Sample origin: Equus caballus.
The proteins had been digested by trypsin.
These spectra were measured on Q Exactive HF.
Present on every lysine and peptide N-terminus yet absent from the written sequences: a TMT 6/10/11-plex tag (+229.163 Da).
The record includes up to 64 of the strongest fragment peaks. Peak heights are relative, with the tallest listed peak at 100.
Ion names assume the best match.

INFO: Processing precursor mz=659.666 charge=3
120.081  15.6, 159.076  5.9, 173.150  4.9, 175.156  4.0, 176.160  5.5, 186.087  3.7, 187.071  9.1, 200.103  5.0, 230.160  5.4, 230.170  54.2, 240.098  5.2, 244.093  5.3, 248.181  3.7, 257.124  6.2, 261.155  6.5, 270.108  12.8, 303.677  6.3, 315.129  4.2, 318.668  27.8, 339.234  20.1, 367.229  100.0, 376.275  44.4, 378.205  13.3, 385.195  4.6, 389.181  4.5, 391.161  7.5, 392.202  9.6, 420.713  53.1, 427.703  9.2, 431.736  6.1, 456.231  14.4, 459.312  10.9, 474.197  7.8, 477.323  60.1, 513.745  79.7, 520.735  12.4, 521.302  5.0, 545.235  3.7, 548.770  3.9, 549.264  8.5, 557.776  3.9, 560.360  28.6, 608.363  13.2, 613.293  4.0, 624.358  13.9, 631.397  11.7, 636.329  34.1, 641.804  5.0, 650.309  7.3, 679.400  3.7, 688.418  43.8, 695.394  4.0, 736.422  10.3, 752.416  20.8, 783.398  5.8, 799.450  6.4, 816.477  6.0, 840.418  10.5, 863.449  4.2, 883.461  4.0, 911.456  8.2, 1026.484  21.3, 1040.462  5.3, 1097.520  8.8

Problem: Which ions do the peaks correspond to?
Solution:
- y1 +K, 376.275
- y2 +T, 477.323
- y3 +M(ox), 624.358
- y4 +A, 695.394
- y5 +G, 752.416
- b1 +H, 367.229
- b3 +PG, 521.302
- b3(2+), 261.155
- b4 +D, 636.329
- b4(2+), 318.668
- b5 +F, 783.398
- b5(2+), 392.202
- b6 +G, 840.418
- b6(2+), 420.713
- b7 +A, 911.456
- b7(2+), 456.231
- b8 +D, 1026.484
- b8(2+), 513.745
- b9 +A, 1097.520
- b9(2+), 549.264
- b10(2+) +Q, 613.293
- b11(2+) +G, 641.804
- y2-18, 459.312
- y2-18(2+), 230.160
- y3-64, 560.360
- y3-18(2+), 303.677
- y4-64, 631.397
- y5-64, 688.418
- y6-64, 816.477
- y6-17, 863.449
- y6-18(2+), 431.736
- a1, 339.234
- a7, 883.461
- int AD-28, 159.076
- int QG, 186.087
- int AD, 187.071
- int AQ, 200.103
- int GAD, 244.093
- int AQG, 257.124
- int PGD, 270.108
- int DAQ, 315.129
- int DFGA, 391.161
- int PGDFG, 474.197
- int PGDFGA, 545.235
- F immonium, 120.081
- tag ion, 230.170

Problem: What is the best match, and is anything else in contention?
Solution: HPGDFGADAQGAM(ox)TK
Assignment confidence: 0.99

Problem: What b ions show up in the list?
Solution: b1, b3, b4, b5, b6, b7, b8, b9, b10 and b11.

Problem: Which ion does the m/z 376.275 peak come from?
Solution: Ion: y1. m/z: 376.275. Corresponds to the last residue (K), charge 1+.